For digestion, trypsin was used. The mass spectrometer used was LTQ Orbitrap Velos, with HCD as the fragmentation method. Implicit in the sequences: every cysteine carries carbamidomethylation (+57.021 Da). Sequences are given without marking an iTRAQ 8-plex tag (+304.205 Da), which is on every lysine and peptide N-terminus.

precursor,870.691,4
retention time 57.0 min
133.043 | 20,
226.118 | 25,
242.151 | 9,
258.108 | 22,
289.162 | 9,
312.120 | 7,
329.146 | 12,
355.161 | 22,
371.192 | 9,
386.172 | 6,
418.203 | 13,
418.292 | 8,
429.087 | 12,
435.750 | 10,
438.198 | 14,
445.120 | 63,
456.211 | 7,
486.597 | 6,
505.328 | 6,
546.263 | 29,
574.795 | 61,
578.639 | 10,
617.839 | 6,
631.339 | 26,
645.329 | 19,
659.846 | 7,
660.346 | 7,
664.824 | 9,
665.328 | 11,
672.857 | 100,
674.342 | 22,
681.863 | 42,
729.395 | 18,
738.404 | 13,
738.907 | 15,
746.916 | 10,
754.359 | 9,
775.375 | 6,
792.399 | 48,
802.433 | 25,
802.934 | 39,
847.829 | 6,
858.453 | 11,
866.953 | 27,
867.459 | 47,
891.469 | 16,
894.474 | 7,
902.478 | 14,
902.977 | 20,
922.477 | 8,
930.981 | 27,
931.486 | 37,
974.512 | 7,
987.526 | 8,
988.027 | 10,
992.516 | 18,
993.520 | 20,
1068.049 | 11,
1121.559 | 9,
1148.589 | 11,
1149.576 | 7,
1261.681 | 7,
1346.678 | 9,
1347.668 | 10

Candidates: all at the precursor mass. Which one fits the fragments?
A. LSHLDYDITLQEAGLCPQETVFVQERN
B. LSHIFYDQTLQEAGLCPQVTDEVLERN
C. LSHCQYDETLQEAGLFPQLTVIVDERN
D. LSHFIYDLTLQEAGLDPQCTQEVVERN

A
Number of matched b and y ions: 23 for A, 5 for B, 6 for C and 6 for D.

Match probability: 99%
Peaks accounted for: immonium C(cam) = 133.043 | int. PQ = 226.118 | int. LQ = 242.151 | int. QE = 258.108 | y2 = 289.162 | int. QEA = 329.146 | int. PQE = 355.161 | int. LQE = 371.192 | int. QEAG = 386.172 | y3 = 418.203 | b1 = 418.292 | b5^2+ = 435.750 | int. PQET = 456.211 | b2 = 505.328 | y4 = 546.263 | b7^2+ = 574.795 | b8^2+ = 631.339 | y5 = 645.329 | y11-18^2+ = 664.824 | y11-17^2+ = 665.328 | b9-18^2+ = 672.857 | b9^2+ = 681.863 | b10-18^2+ = 729.395 | b10^2+ = 738.404 | b10^2+ isotope = 738.907 | y6-17 = 775.375 | y6 = 792.399 | b11^2+ = 802.433 | b11^2+ isotope = 802.934 | b12-17^2+ = 858.453 | b12^2+ = 866.953 | b12^2+ isotope = 867.459 | y7 = 891.469 | b13^2+ = 902.478 | b13^2+ isotope = 902.977 | b14-17^2+ = 922.477 | b14^2+ = 930.981 | b14^2+ isotope = 931.486 | y8-18 = 974.512 | b15^2+ = 987.526 | b15^2+ isotope = 988.027 | y8 = 992.516 | y8 isotope = 993.520 | y9 = 1121.559 | b7 = 1148.589 | b7 isotope = 1149.576 | b8 = 1261.681 | y11 = 1346.678 | y11 isotope = 1347.668